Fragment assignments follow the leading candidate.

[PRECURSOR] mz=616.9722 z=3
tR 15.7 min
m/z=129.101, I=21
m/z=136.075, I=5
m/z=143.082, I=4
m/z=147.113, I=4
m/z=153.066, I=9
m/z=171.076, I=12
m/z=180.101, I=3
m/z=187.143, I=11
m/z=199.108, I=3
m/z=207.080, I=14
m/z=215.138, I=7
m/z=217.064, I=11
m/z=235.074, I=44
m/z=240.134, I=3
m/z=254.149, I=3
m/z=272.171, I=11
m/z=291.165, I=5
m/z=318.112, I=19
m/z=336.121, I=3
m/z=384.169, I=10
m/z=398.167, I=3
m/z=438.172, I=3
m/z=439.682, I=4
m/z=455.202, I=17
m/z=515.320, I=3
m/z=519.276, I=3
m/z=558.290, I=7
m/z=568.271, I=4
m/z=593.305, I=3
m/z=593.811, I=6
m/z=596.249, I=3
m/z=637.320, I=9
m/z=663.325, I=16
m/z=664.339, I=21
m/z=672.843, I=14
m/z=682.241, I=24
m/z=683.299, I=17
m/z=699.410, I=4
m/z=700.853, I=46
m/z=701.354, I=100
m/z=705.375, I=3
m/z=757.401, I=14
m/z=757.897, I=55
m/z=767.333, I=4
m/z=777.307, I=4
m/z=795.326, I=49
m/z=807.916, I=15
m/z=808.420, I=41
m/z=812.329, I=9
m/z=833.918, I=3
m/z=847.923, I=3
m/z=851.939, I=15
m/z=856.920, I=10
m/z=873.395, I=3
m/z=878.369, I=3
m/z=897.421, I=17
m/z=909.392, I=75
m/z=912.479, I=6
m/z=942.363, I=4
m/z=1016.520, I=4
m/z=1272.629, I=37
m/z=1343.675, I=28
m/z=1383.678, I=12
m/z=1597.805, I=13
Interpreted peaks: 171.076 -> b2-CH4SO+, 207.080 -> a2+, 217.064 -> b2-H2O+, 235.074 -> b2+, 272.171 -> y2+, 318.112 -> b3-H2O+, 336.121 -> b3+, 593.305 -> y11++, 700.853 -> y14++, 757.401 -> y15++, 807.916 -> y16++, 897.421 -> y8-NH3+, 1272.629 -> y12+, 1343.675 -> y13+, 1383.678 -> y14-NH3+, 1597.805 -> y16-NH3+
Sequences that fit: {"M(ox)STLGASASISGNNNRPR": "fairly high, 90%"}
Monoisotopic mass: 1847.8908 Da; Backbone bonds with an ion: 7 of 17; Source protein: Rho-GTPase-activating protein 8 (SMACR_06590, A0A8S9A0T3); Location: 675-692; Taxon: Sordaria macrospora; Precursor neutral mass: 1847.895 Da
Probably mixed in: AGGHDEDLM(ox)PEDNSGYK (3+, m/z 617.59): 147.113 -> y1+, 438.172 -> b5+, 568.271 -> y5+, 682.241 -> b7+, 683.299 -> y6+, 795.326 -> b8+, 909.392 -> y8+, 942.363 -> b9+

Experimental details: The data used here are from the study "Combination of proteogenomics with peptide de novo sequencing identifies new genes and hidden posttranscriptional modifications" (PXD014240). The material is from Sordaria macrospora. Digested with trypsin.